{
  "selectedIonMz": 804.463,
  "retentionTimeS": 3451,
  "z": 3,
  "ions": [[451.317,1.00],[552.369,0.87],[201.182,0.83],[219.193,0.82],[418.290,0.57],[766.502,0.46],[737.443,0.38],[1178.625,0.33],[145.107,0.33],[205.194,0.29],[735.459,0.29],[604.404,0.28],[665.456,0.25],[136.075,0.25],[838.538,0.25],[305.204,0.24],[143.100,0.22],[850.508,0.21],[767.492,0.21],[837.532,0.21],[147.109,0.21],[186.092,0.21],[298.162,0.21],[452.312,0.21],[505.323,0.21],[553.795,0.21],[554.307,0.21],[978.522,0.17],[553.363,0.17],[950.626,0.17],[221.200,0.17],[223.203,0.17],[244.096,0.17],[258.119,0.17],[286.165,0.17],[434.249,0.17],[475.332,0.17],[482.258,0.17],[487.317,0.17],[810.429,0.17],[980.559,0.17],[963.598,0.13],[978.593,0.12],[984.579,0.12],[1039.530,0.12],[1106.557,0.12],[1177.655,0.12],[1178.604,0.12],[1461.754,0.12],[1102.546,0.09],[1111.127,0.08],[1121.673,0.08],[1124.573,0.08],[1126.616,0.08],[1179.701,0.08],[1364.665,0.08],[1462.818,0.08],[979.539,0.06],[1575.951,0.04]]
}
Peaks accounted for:
451.317 → y1
552.369 → y2
665.456 → y3
766.502 → y4
837.532 → y5
950.626 → y6
418.290 → b1
505.323 → b2
604.404 → b3
978.522 → b7
1461.754 → b12
487.317 → b2-H2O
Hits:
  [+304.2054]-ISVMGGEQAANVLATITK[+304.2054] [almost certain, 99%]
Mods: an iTRAQ 8-plex tag on the N-terminus and an iTRAQ 8-plex tag on K18
Molecular formula: C91[13C]14H183N27[15N]2O32S
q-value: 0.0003
Measured neutral mass: 2410.367 Da
Residues whose order the peaks leave open: M4-E7, Q8-V12

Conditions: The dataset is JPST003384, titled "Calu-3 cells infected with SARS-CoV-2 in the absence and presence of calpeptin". The sample analysed here came from Homo sapiens. Digestion of the proteins employed trypsin. Analysis was carried out on TripleTOF 5600.